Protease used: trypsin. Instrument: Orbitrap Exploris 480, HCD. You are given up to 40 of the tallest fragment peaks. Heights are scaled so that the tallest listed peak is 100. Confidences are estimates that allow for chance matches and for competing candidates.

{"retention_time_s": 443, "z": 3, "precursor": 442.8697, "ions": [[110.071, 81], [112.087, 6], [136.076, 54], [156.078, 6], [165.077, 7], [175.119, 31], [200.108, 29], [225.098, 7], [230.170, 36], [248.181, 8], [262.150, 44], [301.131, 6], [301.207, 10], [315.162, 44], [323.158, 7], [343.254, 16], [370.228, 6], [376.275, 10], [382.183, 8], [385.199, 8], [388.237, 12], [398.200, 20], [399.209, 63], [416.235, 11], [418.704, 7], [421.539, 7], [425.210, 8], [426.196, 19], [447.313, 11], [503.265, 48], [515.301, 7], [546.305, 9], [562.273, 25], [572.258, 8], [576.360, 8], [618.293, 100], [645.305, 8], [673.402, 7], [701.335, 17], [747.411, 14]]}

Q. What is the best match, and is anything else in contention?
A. [TMT6plex]-ASN[Deamidated]DM[Oxidation]YHSR, 99%

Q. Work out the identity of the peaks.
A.
175.119,y1 +R
262.150,y2 +S
399.209,y3 +H
200.108,y3 2+
562.273,y4 +Y
301.207,b1 +[TMT6plex]-A
388.237,b2 +S
503.265,b3 +N[Deamidated]
618.293,b4 +D
382.183,y3-NH3
645.305,y5-CH4SO
370.228,b2-H2O
421.539,prec-CH4SO 3+
225.098,internal-HS
301.131,internal-YH
110.071,immonium H
112.087,immonium R-NH3
136.076,immonium Y
230.170,tag ion

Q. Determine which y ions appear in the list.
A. y1, y2, y3 and y4.

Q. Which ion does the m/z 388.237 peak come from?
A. At m/z 388.237: b2, corresponding to the first 2 residues (AS), charge 1+.

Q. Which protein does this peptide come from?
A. Cystatin-C (CST3, P01034), residues 63 to 71.

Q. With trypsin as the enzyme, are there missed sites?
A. Missed cleavages: none.